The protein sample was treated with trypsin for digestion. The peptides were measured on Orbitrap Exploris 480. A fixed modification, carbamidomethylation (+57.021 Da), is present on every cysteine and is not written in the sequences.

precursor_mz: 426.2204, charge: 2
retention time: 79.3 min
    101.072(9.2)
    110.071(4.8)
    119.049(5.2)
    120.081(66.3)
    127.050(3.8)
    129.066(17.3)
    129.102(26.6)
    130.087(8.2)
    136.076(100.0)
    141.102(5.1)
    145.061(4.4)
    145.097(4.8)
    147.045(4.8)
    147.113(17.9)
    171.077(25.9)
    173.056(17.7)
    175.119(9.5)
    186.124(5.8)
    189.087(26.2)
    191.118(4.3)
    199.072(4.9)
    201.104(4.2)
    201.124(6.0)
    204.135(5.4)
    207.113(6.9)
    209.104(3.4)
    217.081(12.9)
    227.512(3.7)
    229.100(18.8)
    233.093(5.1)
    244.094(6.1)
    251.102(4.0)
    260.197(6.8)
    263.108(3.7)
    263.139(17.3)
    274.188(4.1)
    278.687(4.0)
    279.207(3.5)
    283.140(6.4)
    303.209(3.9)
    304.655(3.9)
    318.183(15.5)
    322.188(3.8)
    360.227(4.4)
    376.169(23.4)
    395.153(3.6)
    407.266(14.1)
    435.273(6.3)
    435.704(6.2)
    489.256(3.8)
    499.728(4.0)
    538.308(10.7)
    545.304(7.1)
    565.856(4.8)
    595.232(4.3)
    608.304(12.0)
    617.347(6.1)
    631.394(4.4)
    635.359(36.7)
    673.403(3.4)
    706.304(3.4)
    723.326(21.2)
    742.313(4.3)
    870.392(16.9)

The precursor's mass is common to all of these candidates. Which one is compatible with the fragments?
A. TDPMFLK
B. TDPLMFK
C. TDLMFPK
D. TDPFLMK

A, that is, TDPMFLK.

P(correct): 0.98
Labelled peaks: imm. F (120.081), y1-H2O (129.102), y1-NH3 (130.087), y1 (147.113), a2 (189.087), b2-H2O (199.072), b2 (217.081), y2 (260.197), y5++ (318.183), internal-PMF (376.169), y3 (407.266), internal-PMFL (489.256), y4 (538.308), y5 (635.359)